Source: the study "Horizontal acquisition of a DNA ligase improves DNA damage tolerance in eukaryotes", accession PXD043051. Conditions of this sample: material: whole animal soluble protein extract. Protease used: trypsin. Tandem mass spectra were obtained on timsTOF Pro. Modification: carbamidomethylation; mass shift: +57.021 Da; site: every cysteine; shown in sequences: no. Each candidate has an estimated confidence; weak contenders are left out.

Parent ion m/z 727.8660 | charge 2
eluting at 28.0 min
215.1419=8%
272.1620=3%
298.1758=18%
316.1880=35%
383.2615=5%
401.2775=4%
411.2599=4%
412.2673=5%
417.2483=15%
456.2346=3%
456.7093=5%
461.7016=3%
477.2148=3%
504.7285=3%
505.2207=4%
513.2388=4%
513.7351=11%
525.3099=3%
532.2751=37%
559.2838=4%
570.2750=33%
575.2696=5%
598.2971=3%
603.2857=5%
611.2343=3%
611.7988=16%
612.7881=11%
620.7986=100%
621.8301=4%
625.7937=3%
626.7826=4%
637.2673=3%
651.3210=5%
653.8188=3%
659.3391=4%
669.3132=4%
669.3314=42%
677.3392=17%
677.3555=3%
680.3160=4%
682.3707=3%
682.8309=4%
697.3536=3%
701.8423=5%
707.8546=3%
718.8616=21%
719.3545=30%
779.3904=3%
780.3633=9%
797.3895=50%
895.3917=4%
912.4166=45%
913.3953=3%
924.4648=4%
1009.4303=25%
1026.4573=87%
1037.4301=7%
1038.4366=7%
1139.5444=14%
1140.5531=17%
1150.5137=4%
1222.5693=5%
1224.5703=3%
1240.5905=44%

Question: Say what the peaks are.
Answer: y3 +LER = 417.2483; y4 +D = 532.2751; y5 +H = 669.3314; y6 +Q = 797.3895; y7 +D = 912.4166; y7 2+ = 456.7093; y8 +N = 1026.4573; y8 2+ = 513.7351; y9 +I = 1139.5444; y9 2+ = 570.2750; y10 +T = 1240.5905; y10 2+ = 620.7986; y11 2+ +I = 677.3392; b2 +TI = 215.1419; b3 +T = 316.1880; y5-H2O = 651.3210; y6-H2O = 779.3904; y6-NH3 = 780.3633; y7-NH3 = 895.3917; y8-NH3 = 1009.4303; y8-H2O 2+ = 504.7285; y8-NH3 2+ = 505.2207; y10-H2O = 1222.5693; y10-H2O 2+ = 611.7988; b3-H2O = 298.1758; b4-H2O = 411.2599; b5-H2O = 525.3099; precursor-H2O 2+ = 718.8616; precursor-NH3 2+ = 719.3545; y9 M+1 = 1140.5531

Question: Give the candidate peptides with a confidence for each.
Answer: TITINDQHDLER
Assignment confidence: 99%

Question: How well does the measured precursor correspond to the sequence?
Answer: Theoretical m/z = 727.8653, thus error = +0.9 ppm.

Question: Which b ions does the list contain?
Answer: b2 and b3.